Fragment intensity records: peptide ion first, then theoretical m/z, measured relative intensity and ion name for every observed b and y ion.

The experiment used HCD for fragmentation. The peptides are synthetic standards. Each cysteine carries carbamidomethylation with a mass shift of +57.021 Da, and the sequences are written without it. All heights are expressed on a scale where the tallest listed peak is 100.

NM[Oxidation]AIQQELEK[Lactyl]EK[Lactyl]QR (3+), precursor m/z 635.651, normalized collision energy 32
175.119 100 y1
252.150 4 y3++
262.086 17 b2
303.178 37 y2
333.123 37 b3
416.730 14 y5++
446.207 32 b4
503.294 32 y3
574.265 21 b5
632.336 42 y4
702.324 31 b6
831.367 18 b7
832.452 41 y5
961.495 36 y6
1073.493 4 b9
1074.579 12 y7
1203.622 2 y8
1273.609 4 b10

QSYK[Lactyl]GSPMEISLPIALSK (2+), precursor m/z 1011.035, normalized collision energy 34
147.113 9 y1
216.098 16 b2
234.145 19 y2
347.229 14 y3
379.161 19 b3
418.266 26 y4
531.350 4 y5
579.277 3 b4
628.403 100 y6
649.873 3 y12++
741.487 9 y7
828.519 21 y8
941.603 14 y9
1070.646 10 y10
1298.739 28 y12
1385.771 5 y13
1442.792 13 y14
1642.908 3 y15

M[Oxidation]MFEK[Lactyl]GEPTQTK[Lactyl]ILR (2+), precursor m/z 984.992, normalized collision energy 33
175.119 13 y1
279.083 25 b2
288.203 5 y2
401.287 5 y3
426.152 23 b3
514.809 2 y8++
555.194 8 b4
601.403 6 y4
702.451 6 y5
755.310 2 b5
830.509 6 y6
931.557 3 y7
1028.610 100 y8
1157.652 12 y9
1214.674 75 y10
1414.790 28 y11
1543.833 16 y12
1690.901 10 y13

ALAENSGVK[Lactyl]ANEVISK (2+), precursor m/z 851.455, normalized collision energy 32
147.113 20 y1
185.128 100 b2
234.145 49 y2
256.166 43 b3
347.229 15 y3
385.208 9 b4
446.297 17 y4
558.817 1 y10++
575.340 5 y5
602.333 3 y11++
659.354 3 y12++
689.383 19 y6
760.420 39 y7
960.536 56 y8
1059.604 3 y9
1116.626 40 y10
1203.658 15 y11

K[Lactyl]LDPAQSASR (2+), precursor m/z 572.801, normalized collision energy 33
175.119 6 y1
262.151 2 y2
314.207 12 b2
333.188 2 y3
358.688 4 y7++
416.201 2 y8++
420.220 8 y4
429.234 25 b3
485.746 1 b9++
548.279 5 y5
597.324 1 b5
619.316 5 y6
716.369 100 y7
831.396 49 y8
944.480 11 y9

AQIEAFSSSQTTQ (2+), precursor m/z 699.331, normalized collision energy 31
147.076 93 y1
200.103 100 b2
248.124 70 y2
313.187 21 b3
349.172 15 y3
442.230 8 b4
477.230 5 y4
513.267 19 b5
564.262 11 y5
651.294 2 y6
660.335 19 b6
738.326 3 y7
747.367 5 b7
834.399 3 b8
885.395 2 y8
1049.490 1 b10
1150.537 1 b11
1251.585 1 b12

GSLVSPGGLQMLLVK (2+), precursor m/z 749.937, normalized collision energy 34
145.061 3 b2
147.113 18 y1
246.181 10 y2
258.145 41 b3
357.213 8 b4
359.265 8 y3
444.245 6 b5
472.349 8 y4
528.318 35 y10++
541.298 2 b6
571.834 7 y11++
603.390 9 y5
731.448 8 y6
844.532 3 y7
901.554 9 y8
958.575 20 y9
1055.628 100 y10
1142.660 63 y11
1241.729 8 y12

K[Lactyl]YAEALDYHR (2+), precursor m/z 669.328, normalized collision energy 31
175.119 54 y1
312.178 16 y2
364.187 30 b2
435.224 44 b3
452.220 2 y7++
475.241 26 y3
487.738 1 y8++
564.266 7 b4
569.270 5 y9++
590.268 15 y4
703.352 29 y5
774.389 43 y6
863.415 2 b7
903.432 44 y7
974.469 100 y8
1137.532 29 y9
1163.537 1 b9

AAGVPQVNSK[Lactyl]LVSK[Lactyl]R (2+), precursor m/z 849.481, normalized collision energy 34
143.081 9 b2
175.119 12 y1
200.103 31 b3
299.171 5 b4
375.235 3 y2
462.267 16 y3
524.283 1 b6
561.336 8 y4
674.420 10 y5
700.399 26 y11++
874.536 8 y6
961.568 12 y7
1075.611 36 y8
1174.679 32 y9
1302.738 7 y10
1399.790 100 y11

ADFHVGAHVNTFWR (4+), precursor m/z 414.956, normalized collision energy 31
175.119 61 y1
187.071 24 b2
236.103 6 b4++
279.133 3 b8+++
305.161 1 y4++
344.179 20 y8+++
361.198 65 y2
441.895 100 y11+++
467.730 9 b9++
471.199 4 b4
480.246 25 y7++
490.918 28 y12+++
508.267 38 y3
515.765 6 y8++
524.752 13 b10++
529.260 30 y13+++
544.275 60 y9++
570.267 4 b5
575.275 3 b11++
593.809 77 y10++
609.314 29 y4
627.289 13 b6
662.339 29 y11++
698.326 5 b7
723.357 88 y5
822.426 28 y6
835.385 7 b8
959.485 2 y7
1030.522 1 y8
1087.543 7 y9
1186.612 1 y10

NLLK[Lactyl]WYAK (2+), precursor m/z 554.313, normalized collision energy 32
147.113 31 y1
218.150 24 y2
228.134 57 b2
341.218 24 b3
381.213 33 y3
440.750 8 y6++
445.742 1 b6++
481.261 1 b7++
497.292 1 y7++
541.334 3 b4
567.293 59 y4
727.414 1 b5
767.409 67 y5
880.493 100 y6
890.477 7 b6
993.577 5 y7